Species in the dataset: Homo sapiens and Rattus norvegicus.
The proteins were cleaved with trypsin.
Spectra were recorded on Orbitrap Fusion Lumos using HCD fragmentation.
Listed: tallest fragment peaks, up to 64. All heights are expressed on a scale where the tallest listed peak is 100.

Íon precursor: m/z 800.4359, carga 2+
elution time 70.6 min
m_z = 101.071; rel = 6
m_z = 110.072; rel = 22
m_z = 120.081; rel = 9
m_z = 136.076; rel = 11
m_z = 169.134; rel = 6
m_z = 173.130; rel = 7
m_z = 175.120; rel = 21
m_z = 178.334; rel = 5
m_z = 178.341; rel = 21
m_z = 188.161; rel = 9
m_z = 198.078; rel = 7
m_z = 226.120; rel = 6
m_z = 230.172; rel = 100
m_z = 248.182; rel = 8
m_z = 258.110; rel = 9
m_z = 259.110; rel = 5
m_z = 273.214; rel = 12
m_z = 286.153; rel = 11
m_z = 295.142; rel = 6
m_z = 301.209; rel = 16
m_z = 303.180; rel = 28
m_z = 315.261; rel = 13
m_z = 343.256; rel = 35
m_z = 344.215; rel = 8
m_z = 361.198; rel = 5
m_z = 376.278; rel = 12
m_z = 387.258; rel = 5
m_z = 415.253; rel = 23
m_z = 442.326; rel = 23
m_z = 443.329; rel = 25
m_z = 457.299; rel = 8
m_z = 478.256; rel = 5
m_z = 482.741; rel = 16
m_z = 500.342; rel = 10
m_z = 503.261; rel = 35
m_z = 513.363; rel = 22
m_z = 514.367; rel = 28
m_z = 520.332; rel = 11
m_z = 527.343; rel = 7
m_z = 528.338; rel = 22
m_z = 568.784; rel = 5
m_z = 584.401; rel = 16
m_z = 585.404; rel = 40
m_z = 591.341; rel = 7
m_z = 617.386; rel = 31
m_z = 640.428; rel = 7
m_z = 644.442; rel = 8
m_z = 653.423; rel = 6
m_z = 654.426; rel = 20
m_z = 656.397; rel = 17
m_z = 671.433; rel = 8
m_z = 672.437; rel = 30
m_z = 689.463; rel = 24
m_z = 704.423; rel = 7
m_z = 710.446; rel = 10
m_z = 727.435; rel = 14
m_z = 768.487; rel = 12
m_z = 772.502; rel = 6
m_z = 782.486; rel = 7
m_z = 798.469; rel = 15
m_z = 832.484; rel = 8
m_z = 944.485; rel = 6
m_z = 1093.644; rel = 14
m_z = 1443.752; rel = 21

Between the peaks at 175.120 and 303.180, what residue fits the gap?
The observed gap, 128.060, agrees with the residue mass of glutamine (Q), 128.059.

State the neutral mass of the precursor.
1598.857 Da, found by subtracting 1.00728 from the m/z and multiplying the difference by 2.

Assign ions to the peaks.
  175.120 y1 +R
  303.180 y2 +Q
  503.261 y4 +AE
  944.485 y9
  301.209 b1 +[+229.1629]-A
  415.253 b2 +N
  528.338 b3 +L
  656.397 b4 +Q
  727.435 b5 +A
  798.469 b6 +A
  286.153 y2-NH3
  273.214 a1
  387.258 a2
  500.342 a3
  258.110 internal ADA
  101.071 imm. Q
  230.172 tag ion

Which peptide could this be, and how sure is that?
  [+229.1629]-ANLQAAIADAEQR - 0.99